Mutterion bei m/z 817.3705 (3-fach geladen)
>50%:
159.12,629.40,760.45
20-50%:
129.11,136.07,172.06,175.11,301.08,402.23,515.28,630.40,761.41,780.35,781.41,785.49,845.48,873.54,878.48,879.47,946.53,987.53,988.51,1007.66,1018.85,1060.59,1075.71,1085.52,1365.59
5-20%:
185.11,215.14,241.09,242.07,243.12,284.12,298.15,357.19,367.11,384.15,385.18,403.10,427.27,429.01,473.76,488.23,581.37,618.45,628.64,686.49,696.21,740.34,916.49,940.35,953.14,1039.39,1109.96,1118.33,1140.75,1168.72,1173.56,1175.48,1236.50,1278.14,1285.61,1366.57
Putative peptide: NGETYNGHLVSCDNWMNINLR, 0.99
Calculated mass: 2449.0903 Da | Intensity explained: 53% | Bond coverage: 12 of 20 | From protein: U6 snRNA-associated Sm-like protein LSm4 (Lsm4, Q9QXA5) | Precursor neutral mass: 2449.090 Da
What each peak is: 175.11 -> y1+, 402.23 -> y3+, 515.28 -> y4+, 629.40 -> y5+, 760.45 -> y6+, 946.53 -> y7+, 473.76 -> y7++, 1060.59 -> y8+, 1175.48 -> y9+, 1365.59 -> y11+, 1075.71 -> y18++, 1168.72 -> y20++, 172.06 -> b2+, 301.08 -> b3+, 1085.52 -> b10+, 696.21 -> b13++, 780.35 -> y13-H2O++, 284.12 -> b3-NH3+, 384.15 -> b4-H2O+ or y3-H2O+, 136.07 -> imm Y, 159.12 -> imm W, 403.10 -> y3+ M+1, 630.40 -> y5+ M+1, 761.41 -> y6+ M+1, 1366.57 -> y11+ M+1

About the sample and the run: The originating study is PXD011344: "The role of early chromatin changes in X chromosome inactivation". Sample organism: Mus musculus. The study examines the order of chromatin and transcription changes during X chromosome loss of activity, induced by doxycycline-driven Xist expression in female mouse embryonic stem cells. To find HDAC3 interaction partners, anti-FLAG immunoprecipitations from endogenously 3xFLAG-tagged HDAC3 cells were compared with untagged parental cells by label-free mass spectrometry, in five replicates each. Sample details: strain: TX1072 female embryonic stem cell line or derived clone; material: embryonic stem cell nuclear extract; extract: anti-FLAG immunoprecipitation, on-bead digest. Protein digestion was performed with trypsin. Acquisition: HCD on Orbitrap Fusion. The fragment scans are low resolution (about ±0.5 m/z).